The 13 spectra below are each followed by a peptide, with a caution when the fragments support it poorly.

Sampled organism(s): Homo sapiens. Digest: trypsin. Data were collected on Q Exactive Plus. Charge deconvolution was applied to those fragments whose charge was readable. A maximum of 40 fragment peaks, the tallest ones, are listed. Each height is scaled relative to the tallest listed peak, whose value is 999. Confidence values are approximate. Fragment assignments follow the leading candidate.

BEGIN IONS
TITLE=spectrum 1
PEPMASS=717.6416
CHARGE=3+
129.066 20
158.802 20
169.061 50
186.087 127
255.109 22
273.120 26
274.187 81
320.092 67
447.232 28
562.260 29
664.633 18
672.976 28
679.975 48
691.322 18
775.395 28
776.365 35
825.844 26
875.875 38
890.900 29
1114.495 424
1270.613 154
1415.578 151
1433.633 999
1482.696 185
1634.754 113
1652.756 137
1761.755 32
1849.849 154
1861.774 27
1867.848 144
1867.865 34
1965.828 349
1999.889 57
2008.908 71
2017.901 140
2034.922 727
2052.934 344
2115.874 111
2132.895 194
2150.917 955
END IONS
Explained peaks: 169.061 is b2-NH3, 186.087 is b2, 255.109 is b3-H2O, 273.120 is b3, 274.187 is y2, 775.395 is y7, 776.365 is y14-H3PO4++, 875.875 is y15++, 1270.613 is y11, 1482.696 is y13, 1652.756 is y15-H3PO4, 1861.774 is y16-NH3, 1867.848 is y17-H3PO4, 1965.828 is y17, 2150.917 is prec
Proposed peptide: GQSQTS(+79.97)PDHRSDTSSPEVR
Confidence: 0.95
Cleavages seen: 7 of 18; Source protein: Serine/arginine repetitive matrix protein 2 (SRRM2, Q9UQ35); Location: 1059-1077; Organism: Homo sapiens

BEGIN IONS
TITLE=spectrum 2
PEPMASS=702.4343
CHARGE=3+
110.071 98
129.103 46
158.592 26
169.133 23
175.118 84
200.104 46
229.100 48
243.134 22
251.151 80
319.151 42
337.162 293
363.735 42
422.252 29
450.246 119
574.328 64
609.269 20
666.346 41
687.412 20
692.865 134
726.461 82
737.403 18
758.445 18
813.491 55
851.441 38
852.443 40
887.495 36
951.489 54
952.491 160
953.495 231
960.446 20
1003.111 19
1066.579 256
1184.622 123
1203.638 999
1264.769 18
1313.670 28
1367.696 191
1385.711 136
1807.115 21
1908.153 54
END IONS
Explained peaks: 129.103 is y1-H2O, 169.133 is a2, 363.735 is y6++, 726.461 is y6, 813.491 is y7, 1003.111 is y19++, 1264.769 is y12, 1807.115 is y17, 1908.153 is y18
Proposed peptide: VPTTLSIKPLGAISPVLNRK isolated at M+1
Confidence: 0.90
Cleavages seen: 6 of 19; Source protein: PDZ domain-containing protein 8 (PDZD8, Q8NEN9); Location: 525-544; Organism: Homo sapiens

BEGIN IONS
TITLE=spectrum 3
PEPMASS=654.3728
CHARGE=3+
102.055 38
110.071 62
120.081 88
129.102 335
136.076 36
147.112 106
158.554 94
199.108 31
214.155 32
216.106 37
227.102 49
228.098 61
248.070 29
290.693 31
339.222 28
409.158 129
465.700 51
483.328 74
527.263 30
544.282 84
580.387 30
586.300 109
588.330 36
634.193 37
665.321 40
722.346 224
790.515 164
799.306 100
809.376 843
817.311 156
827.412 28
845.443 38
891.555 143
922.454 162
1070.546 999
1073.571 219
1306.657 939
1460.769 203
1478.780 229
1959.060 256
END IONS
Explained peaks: 102.055 is E immonium, 129.102 is y1-H2O, 147.112 is y1, 290.693 is b6++, 339.222 is b7++, 483.328 is b5, 527.263 is y9-NH3++, 580.387 is b6, 586.300 is y10++, 588.330 is y5, 790.515 is b8, 827.412 is y7-NH3, 891.555 is b9, 1070.546 is y9, 1460.769 is y13-H2O, 1478.780 is y13
Proposed peptide: AKLGLPPLTPEQQEALQK
Confidence: 0.90
Cleavages seen: 7 of 17; Source protein: Poly(U)-binding-splicing factor PUF60 (PUF60, Q9UHX1); Location: 52-69; Organism: Homo sapiens; Termini: one end was not made by the enzyme

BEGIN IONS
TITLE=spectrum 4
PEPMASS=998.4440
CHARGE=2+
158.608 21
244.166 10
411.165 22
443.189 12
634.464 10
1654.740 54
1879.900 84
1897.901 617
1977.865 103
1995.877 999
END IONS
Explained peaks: 244.166 is y2, 411.165 is y3, 443.189 is b4, 1654.740 is b15-H3PO4, 1995.877 is prec
Proposed peptide: AQNEFKDEAQSLSHS(+79.97)PK
Confidence: 0.60

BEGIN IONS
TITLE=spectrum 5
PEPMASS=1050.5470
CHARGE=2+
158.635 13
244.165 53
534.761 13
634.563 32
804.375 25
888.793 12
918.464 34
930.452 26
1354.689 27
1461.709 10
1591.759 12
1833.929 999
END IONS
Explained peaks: no ion series assigned
Proposed peptide: unassigned

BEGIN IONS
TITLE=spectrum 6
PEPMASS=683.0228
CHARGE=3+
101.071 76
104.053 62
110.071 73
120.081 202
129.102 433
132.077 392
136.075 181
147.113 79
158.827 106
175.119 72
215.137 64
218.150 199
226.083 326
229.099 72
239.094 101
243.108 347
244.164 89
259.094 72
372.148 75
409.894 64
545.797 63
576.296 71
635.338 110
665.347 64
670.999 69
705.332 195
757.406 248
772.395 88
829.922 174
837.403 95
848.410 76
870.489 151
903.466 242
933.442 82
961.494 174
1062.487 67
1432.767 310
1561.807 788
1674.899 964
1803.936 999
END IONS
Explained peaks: 101.071 is Q immonium, 129.102 is y1-H2O, 147.113 is y1, 215.137 is int(LT), 218.150 is y2, 226.083 is b2-NH3, 243.108 is b2, 259.094 is int(EE), 372.148 is b3, 772.395 is y13-H2O++, 848.410 is y7, 961.494 is y8, 1432.767 is y12, 1561.807 is y13, 1674.899 is y14, 1803.936 is y15
Proposed peptide: NQEIEELTKIC(+57.02)DELIAK isolated at M+1
Confidence: 0.99
Cleavages seen: 8 of 16; Source protein: Transforming acidic coiled-coil-containing protein 1 (TACC1, O75410); Location: 784-800; Organism: Homo sapiens

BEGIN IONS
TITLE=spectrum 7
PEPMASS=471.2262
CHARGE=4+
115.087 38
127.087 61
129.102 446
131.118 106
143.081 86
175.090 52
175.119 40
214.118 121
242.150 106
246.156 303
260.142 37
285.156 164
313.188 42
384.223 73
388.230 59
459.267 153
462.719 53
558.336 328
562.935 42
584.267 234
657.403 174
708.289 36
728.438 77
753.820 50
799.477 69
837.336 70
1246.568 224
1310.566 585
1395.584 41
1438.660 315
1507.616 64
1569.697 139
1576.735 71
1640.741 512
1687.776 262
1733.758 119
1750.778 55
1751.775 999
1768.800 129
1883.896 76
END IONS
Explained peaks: 175.119 is y1, 242.150 is b2, 246.156 is y2, 260.142 is int(MK), 313.188 is b3, 708.289 is y5, 837.336 is y6, 1246.568 is y10-CH4SO, 1310.566 is y10, 1438.660 is y11, 1569.697 is y12, 1576.735 is y13-CH4SO, 1640.741 is y13, 1750.778 is y14-H2O, 1751.775 is y14-NH3, 1768.800 is y14
Proposed peptide: IQAMKPM(+15.99)TKEEW(+31.99)DAR
Confidence: 0.70
Competing matches: IQAMKP(+15.99)MTKEEW(+31.99)DAR 0.10; IQAM(+15.99)KPMTKEEW(+31.99)DAR 0.05
The site of the modification is ambiguous.
Source protein: ADP-ribosylation factor-like protein 6-interacting protein 4 (ARL6IP4, Q66PJ3); Location: 166-180; Organism: Homo sapiens

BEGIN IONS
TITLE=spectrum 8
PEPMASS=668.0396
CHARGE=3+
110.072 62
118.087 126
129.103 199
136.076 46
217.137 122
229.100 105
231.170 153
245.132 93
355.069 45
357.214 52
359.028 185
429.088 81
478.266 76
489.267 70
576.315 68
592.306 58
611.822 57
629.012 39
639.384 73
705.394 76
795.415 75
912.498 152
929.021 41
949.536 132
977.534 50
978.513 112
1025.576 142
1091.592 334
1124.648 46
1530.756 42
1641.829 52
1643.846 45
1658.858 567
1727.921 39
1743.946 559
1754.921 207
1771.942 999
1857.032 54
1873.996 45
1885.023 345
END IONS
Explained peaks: no ion series assigned
Proposed peptide: not identified

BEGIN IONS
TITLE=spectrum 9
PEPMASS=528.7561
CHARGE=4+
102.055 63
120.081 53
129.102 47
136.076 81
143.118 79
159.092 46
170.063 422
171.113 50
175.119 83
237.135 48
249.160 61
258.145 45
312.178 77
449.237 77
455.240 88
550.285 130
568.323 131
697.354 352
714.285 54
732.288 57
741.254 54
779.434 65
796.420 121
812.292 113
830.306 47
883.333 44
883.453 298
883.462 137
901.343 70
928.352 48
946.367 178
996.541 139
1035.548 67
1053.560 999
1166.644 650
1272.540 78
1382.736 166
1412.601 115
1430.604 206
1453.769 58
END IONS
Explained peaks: 102.055 is E immonium, 120.081 is F immonium, 129.102 is y1-H2O, 159.092 is W immonium, 237.135 is b2, 455.240 is b4, 568.323 is b5, 1272.540 is y9, 1412.601 is y11-H2O, 1430.604 is y11
Proposed peptide: VHFALLGTWDEKMEC(+57.02)FK isolated at M+1
Confidence: 0.90
Cleavages seen: 5 of 16; Source protein: Oxysterol-binding protein 1 (OSBP, P22059); Location: 638-654; Organism: Homo sapiens

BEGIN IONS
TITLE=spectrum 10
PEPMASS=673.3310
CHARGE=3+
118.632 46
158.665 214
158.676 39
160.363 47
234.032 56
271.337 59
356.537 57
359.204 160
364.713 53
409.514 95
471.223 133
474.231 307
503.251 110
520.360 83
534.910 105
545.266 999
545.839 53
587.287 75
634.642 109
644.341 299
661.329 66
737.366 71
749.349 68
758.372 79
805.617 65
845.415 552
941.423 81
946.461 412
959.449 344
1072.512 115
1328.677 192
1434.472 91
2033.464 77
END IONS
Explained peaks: 359.204 is y3, 471.223 is b10-H2O++, 474.231 is y4, 545.266 is y5, 587.287 is b6, 644.341 is y6, 737.366 is b15++, 758.372 is y7, 845.415 is y8, 941.423 is b10-H2O, 946.461 is y9, 959.449 is b10, 1072.512 is b11
Proposed peptide: KGTENGVN(+0.98)GTLTSNVADSPR
Confidence: 0.55
Competing matches: KGTEN(+0.98)GVNGTLTSNVADSPR 0.30
The site of the modification is ambiguous.
Source protein: Translocating chain-associated membrane protein 1 (TRAM1, Q15629); Location: 348-367; Organism: Homo sapiens

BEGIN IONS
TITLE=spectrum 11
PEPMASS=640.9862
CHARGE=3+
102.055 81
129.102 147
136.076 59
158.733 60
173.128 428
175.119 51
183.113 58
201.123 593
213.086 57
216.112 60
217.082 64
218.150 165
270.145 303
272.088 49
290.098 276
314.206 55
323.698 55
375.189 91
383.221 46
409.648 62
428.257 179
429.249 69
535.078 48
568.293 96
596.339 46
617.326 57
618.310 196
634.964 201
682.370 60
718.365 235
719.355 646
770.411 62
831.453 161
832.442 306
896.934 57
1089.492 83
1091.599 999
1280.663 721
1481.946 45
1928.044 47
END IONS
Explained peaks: 129.102 is y1-H2O, 201.123 is y2-NH3, 218.150 is y2, 272.088 is b3-H2O, 290.098 is b3, 314.206 is int(VLT), 618.310 is y6, 719.355 is y7, 832.442 is y8, 1089.492 is b11
Proposed peptide: SSDITSDLGNVLTSTPN(+0.98)AK
Confidence: 0.55
Competing matches: SSDITSDLGN(+0.98)VLTSTPNAK 0.05
The site of the modification is ambiguous.

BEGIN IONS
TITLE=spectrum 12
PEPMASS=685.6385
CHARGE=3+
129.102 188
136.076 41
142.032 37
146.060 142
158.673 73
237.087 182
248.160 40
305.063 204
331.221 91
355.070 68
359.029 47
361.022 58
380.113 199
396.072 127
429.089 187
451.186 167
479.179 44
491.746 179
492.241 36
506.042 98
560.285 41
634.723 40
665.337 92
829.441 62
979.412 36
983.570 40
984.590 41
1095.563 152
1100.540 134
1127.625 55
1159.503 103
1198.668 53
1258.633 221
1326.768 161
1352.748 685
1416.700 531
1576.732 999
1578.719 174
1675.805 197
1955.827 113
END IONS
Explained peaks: 136.076 is Y immonium, 331.221 is y2, 380.113 is b3, 451.186 is a4, 479.179 is b4, 491.746 is y8++, 560.285 is y4, 665.337 is y11++, 1095.563 is y9, 1258.633 is y10, 1416.700 is y12, 1576.732 is y13, 1675.805 is y14, 1955.827 is y16
Proposed peptide: VC(+47.98)EVC(+57.02)SAYLGLHDNDRR
Confidence: 0.85
Cleavages seen: 10 of 16

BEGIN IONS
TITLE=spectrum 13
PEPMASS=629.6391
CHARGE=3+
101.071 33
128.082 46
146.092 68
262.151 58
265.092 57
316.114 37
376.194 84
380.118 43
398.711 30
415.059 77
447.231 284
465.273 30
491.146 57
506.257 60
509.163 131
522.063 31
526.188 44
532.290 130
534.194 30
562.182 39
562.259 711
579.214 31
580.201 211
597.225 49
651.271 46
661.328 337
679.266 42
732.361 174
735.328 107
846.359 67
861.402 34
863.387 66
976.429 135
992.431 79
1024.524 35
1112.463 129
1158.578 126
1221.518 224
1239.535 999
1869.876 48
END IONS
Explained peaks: 101.071 is Q immonium, 398.711 is b7++, 506.257 is y5, 735.328 is y7, 846.359 is y8-NH3, 863.387 is y8, 992.431 is y9, 1024.524 is b9
Proposed peptide: AKHNLMTVEQNN(+0.98)GSSQK
Confidence: 0.80
Competing matches: AKHNLMTVEQN(+0.98)NGSSQK 0.05
The site of the modification is ambiguous.
Source protein: Serine/threonine-protein kinase PRP4 homolog (PRP4K, Q13523); Location: 609-625; Organism: Homo sapiens